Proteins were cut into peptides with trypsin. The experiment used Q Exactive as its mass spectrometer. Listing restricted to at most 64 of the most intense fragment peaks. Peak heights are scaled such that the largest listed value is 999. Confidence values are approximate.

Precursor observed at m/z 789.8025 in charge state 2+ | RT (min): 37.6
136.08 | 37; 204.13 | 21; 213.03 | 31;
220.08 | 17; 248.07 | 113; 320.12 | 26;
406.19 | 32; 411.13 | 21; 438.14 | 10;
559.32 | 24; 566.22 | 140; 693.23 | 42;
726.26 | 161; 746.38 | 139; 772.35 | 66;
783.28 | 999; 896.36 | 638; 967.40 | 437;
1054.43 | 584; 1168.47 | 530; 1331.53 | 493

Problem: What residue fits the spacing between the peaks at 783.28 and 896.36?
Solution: The separation is 113.08, consistent with leucine or isoleucine (L/I) at residue mass 113.08.

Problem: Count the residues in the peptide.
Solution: Length: 14 residues.

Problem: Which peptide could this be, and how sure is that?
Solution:
- SC[Carbamidomethyl]YNSALGC[Carbamidomethyl]C[Carbamidomethyl]SDGK: 99%

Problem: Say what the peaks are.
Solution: 136.08 imm(Y) | 204.13 y2 | 220.08 a2 | 248.07 b2 | 406.19 y4 | 411.13 b3 | 438.14 int. C[Carbamidomethyl]YN | 566.22 y5 | 726.26 y6 | 783.28 y7 | 896.36 y8 | 967.40 y9 | 1054.43 y10 | 1168.47 y11 | 1331.53 y12

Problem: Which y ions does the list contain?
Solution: y2, y4, y5, y6, y7, y8, y9, y10, y11 and y12.

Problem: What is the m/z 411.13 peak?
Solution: The peak at m/z 411.13 is the ion b3, which here means the first 3 residues (SCY), charge 1+.

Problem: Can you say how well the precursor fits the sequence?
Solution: From the calculated m/z, 789.8027, an error of -0.3 ppm follows.